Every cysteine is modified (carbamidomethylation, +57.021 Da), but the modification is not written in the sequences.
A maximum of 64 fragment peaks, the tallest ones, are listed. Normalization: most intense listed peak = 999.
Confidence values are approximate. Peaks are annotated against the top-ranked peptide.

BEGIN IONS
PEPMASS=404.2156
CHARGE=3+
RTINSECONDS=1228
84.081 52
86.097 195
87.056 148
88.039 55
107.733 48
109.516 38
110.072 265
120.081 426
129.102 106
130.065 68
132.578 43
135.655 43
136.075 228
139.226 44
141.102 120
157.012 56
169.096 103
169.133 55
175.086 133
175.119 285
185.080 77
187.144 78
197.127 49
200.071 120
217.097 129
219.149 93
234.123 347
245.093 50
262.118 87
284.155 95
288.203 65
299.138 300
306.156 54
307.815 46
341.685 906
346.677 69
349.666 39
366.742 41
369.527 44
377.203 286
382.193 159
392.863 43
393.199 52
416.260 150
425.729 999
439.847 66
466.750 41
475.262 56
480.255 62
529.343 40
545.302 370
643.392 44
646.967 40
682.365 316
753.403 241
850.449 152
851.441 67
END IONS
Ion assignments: Imm-L/I 86.10, a1+ 87.06, Imm-H 110.07, Imm-F 120.08, internal PA-CO 141.10, internal PA 169.10, internal VP-CO 169.13, y1+ 175.12, internal VP 197.13, a2+ 234.12, b2-NH3+ 245.09, b2+ 262.12, y7+++ 284.16, y2+ 288.20, internal PAH 306.16, y5++ 341.69, y6++ 377.20, y3+ 416.26, y7++ 425.73, y8-NH3++ 466.75, y8++ 475.26, y4+ 545.30, y5+ 682.37, y6+ 753.40, y7+ 850.45
Ranking:
1. NFVPAHEQIR, probability 99%
Modified residues: none; Molecular formula: C54H83N17O15; Calculated monoisotopic mass: 1209.6255 Da; Protein match: Formate dehydrogenase (ASPBRDRAFT_132104, A0A1L9UBY3); Location: 192-201; Protein's organism: Aspergillus brasiliensis

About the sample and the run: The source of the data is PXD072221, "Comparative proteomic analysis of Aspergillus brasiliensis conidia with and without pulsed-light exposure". Biological source: Aspergillus brasiliensis CBS 101740. The sample: strain: CBS 101740; material: conidia; treatment: untreated control; dose: 0 J/cm2. Protein cleavage by trypsin. Data acquired on Q Exactive HF.